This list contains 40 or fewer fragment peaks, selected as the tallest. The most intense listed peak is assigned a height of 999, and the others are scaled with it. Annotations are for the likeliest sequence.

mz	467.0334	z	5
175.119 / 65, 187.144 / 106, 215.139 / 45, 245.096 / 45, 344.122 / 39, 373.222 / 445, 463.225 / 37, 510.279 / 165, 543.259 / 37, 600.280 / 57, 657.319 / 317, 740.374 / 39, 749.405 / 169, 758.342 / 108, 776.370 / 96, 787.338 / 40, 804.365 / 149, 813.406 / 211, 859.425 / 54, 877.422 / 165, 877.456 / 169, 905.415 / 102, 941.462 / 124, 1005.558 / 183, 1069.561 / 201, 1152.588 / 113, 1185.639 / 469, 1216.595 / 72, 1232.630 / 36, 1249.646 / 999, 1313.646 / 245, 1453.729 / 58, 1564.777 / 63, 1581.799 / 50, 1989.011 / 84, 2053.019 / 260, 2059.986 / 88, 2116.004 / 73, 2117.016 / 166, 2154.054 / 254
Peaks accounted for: y1 = 175.119, y3 = 373.222, y4 = 510.279, y5 = 657.319, y7 = 813.406, y8 = 941.462, y9 = 1069.561, y10 = 1216.595, y11 = 1313.646, y18 = 2059.986, y19 = 2117.016, b2 = 215.139, y7-CH4SO = 749.405, y9-CH4SO = 1005.558, y11-CH4SO = 1249.646, y14-CH4SO = 1581.799, y19-CH4SO = 2053.019, y20-CH4SO = 2154.054, a2 = 187.144, internal-GGND = 344.122
Proposed peptide: ITGGNDKQGFPM(ox)KQGVM(ox)HPTR (almost certain, 99%)
Mods: oxidation on M12 and oxidation on M17 | Matched intensity: 68% | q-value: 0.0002 | Protein: Small ribosomal subunit protein eS6 (RPS6A, A0A1D8PL99) | Organism: Candida albicans | Observed mass: 2330.131 Da

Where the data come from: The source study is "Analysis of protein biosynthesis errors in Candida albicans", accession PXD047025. This one is from Candida albicans. Sample conditions: strain: T0; genotype: wild type; material: cells; medium: YPD; time: exponential phase (OD 1.0-1.5). Cleaved with trypsin. The instrument was Q Exactive.